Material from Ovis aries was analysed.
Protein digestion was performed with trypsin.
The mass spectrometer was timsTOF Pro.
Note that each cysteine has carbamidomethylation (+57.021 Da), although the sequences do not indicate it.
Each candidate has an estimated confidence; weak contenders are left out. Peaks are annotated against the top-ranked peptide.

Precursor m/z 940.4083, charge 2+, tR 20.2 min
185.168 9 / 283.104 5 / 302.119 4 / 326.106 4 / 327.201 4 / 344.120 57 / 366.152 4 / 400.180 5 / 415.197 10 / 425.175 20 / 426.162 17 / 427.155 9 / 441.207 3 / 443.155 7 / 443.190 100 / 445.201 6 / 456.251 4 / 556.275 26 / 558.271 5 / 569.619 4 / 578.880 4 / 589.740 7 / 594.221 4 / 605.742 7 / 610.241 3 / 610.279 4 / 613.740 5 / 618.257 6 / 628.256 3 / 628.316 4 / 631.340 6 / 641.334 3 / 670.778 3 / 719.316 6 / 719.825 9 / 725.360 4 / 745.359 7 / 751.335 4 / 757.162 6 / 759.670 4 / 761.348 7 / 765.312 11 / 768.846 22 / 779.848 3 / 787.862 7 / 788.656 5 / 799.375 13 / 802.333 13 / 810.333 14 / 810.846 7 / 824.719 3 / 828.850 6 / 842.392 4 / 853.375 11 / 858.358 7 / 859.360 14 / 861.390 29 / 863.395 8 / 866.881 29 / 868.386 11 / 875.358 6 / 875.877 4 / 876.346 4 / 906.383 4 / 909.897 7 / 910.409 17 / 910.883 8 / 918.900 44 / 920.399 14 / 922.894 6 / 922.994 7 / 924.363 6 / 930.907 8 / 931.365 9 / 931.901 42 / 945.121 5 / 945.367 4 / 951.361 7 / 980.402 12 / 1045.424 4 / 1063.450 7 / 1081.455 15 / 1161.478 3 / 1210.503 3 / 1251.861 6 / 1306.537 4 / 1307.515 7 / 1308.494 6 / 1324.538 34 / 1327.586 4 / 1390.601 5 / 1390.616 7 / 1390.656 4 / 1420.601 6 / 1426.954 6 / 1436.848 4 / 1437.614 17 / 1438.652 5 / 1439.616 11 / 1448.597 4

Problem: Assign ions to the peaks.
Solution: [(628.256, "y5"), (765.312, "y6"), (980.402, "y8"), (1081.455, "y9"), (1210.503, "y10"), (605.742, "y10²⁺"), (1324.538, "y11"), (1437.614, "y12"), (719.316, "y12²⁺"), (768.846, "y13²⁺"), (861.390, "y15²⁺"), (344.120, "b3"), (443.190, "b4"), (556.275, "b5"), (810.333, "b14²⁺"), (866.881, "b15²⁺"), (610.241, "y5-H2O"), (875.358, "y7-H2O"), (876.346, "y7-NH3"), (1063.450, "y9-H2O"), (1306.537, "y11-H2O"), (1307.515, "y11-NH3"), (1420.601, "y12-NH3"), (326.106, "b3-H2O"), (425.175, "b4-H2O"), (426.162, "b4-NH3"), (618.257, "b11-NH3²⁺"), (858.358, "b15-NH3²⁺"), (931.901, "p-NH3²⁺"), (327.201, "internal VIN"), (719.825, "y12²⁺ iso1")]

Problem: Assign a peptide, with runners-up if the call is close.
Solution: [Carbamyl]-DGQVINETSQHHDDLE (0.85)

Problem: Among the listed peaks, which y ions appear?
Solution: y5, y6, y8, y9, y10, y11, y12, y13 and y15.

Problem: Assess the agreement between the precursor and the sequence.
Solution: The m/z should be 940.4063 in theory, so the error is +2.1 ppm.